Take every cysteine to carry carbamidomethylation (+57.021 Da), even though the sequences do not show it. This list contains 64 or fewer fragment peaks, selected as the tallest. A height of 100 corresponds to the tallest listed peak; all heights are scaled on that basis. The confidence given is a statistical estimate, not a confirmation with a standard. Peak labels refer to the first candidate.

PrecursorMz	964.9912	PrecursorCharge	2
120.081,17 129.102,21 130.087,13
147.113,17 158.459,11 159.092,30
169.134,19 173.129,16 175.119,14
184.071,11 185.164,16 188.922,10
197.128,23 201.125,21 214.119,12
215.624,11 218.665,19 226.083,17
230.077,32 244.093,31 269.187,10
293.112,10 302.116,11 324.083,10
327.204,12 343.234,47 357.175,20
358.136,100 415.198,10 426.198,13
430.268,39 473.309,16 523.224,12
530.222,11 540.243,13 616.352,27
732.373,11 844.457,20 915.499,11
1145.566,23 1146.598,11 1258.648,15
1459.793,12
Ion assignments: 358.136 b3 | 343.234 y3 | 430.268 y4 | 230.077 b2 | 244.093 internal DQ | 159.092 W immonium | 616.352 y5 | 1145.566 y9 | 197.128 internal PV | 201.125 internal IS | 129.102 y1-H2O | 357.175 internal DQI | 844.457 y7 | 169.134 internal PV-CO | 147.113 y1 | 173.129 internal IS-CO | 1258.648 y10 | 540.243 b5-H2O | 130.087 y1-NH3 | 530.222 internal WDLD | 302.116 internal WD | 415.198 internal IWD
Sequence: NDQISLIWDLDWSPVK (very high, 99%)
PTMs: none
Molecular formula: C89H133N21O27
Monoisotopic mass: 1927.9680 Da
Mass error: -0.1 ppm
Explained intensity: 68%
Cleavages seen: 9 of 15
Species: Proteus mirabilis
Measured neutral mass: 1927.968 Da

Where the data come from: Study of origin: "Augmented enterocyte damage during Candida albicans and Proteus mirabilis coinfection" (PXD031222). Organisms in this study: Candida albicans and Proteus mirabilis HI4320. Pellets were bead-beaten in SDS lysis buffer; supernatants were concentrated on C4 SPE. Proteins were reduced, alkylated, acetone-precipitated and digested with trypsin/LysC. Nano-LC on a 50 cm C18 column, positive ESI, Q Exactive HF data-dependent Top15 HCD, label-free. Peptides were generated by digestion with trypsin. For these measurements the instrument was Q Exactive HF.